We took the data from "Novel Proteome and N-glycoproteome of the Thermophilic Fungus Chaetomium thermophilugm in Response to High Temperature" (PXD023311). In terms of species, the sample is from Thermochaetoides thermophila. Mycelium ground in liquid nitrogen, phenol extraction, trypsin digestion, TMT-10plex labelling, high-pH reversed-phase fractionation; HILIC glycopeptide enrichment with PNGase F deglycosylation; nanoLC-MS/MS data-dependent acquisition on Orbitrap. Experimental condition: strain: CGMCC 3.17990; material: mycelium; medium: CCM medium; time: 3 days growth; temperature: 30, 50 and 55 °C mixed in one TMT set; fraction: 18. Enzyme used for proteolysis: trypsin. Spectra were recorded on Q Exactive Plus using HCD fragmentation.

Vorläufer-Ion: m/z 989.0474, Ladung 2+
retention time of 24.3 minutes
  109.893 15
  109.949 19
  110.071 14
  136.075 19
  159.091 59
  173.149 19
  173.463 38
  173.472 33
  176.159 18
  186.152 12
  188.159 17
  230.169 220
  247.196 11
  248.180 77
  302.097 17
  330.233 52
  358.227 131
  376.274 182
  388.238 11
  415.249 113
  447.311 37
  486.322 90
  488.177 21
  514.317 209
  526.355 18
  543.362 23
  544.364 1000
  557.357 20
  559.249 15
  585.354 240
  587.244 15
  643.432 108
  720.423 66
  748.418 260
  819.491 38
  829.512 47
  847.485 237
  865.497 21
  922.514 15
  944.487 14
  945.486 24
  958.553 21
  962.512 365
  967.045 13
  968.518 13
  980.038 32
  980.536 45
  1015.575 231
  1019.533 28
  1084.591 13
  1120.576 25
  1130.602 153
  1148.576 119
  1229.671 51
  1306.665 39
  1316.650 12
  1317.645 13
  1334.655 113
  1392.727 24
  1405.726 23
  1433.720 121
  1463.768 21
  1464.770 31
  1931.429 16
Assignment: (tmt)-QGVAYVN(deam)GEWVPAK(tmt) (almost certain)
Modified residues: a TMT 6/10/11-plex tag on the N-terminus, deamidation on N7 and a TMT 6/10/11-plex tag on K14 | Molecular formula: C86[13C]8H143N19[15N]2O25 | Theoretical neutral mass: 1976.0773 Da | Error: +1.5 ppm | Share of listed intensity explained: 91% | Bond coverage: 13 of 13 | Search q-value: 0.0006 | Protein match: Succinate-semialdehyde dehydrogenase (CTHT_0073510, G0SHV5)
Ion assignments:
mz,ion
136.075,Y immonium
159.091,W immonium
230.169,intact tag
302.097,int. N(deam)GE
330.233,a1
358.227,b1
376.274,y1
415.249,b2
447.311,y2
486.322,a3
488.177,int. N(deam)GEW
514.317,b3
526.355,y3-H2O
544.364,y3
557.357,a4
585.354,b4
643.432,y4
720.423,a5
748.418,b5
819.491,a6
829.512,y5
847.485,b6
945.486,b7-NH3
958.553,y6
962.512,b7
980.038,precursor-H2O^2+
980.536,precursor-NH3^2+
1015.575,y7
1019.533,b8
1120.576,a9
1130.602,y8
1148.576,b9
1229.671,y9
1306.665,a10
1316.650,b10-H2O
1317.645,b10-H2O iso1
1334.655,b10
1392.727,y10
1405.726,a11
1433.720,b11
1463.768,y11
1464.770,y11 iso1